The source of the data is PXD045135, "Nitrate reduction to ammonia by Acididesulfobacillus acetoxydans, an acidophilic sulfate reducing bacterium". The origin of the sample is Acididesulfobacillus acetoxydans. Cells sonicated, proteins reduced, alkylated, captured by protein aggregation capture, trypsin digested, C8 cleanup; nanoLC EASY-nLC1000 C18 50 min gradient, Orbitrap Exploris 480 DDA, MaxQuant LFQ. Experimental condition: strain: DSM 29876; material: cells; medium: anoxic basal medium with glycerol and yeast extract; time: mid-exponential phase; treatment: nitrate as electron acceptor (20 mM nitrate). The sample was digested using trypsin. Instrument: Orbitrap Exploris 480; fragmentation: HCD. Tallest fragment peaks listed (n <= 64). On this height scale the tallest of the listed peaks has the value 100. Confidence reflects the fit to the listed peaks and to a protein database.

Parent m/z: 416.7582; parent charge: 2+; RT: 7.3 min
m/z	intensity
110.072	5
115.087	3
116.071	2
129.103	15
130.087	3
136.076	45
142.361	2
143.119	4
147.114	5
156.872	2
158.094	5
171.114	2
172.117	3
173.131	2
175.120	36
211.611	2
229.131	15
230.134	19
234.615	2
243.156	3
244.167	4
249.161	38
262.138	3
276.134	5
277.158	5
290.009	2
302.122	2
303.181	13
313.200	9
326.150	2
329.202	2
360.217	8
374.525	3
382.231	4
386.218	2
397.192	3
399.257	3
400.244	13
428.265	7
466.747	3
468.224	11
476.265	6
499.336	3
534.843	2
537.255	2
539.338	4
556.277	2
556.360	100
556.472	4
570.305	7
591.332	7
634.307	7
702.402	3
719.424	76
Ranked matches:
#1 IYGVRPK [confident]
Modified residues: none; Formula: C39H65N11O9; Monoisotopic mass: 831.4967 Da; Mass error: +6.2 ppm; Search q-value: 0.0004; Precursor neutral mass: 831.502 Da; Residues the ladder does not order: V4-R5
What each peak is: 556.360 y5; 719.424 y6; 136.076 imm. Y; 249.161 a2; 129.103 y1-H2O; 313.200 internal GVR; 360.217 y6++; 476.265 internal YGVR; 277.158 b2; 147.114 y1; 539.338 y5-NH3; 244.167 y2; 499.336 y4; 702.402 y6-NH3; 130.087 y1-NH3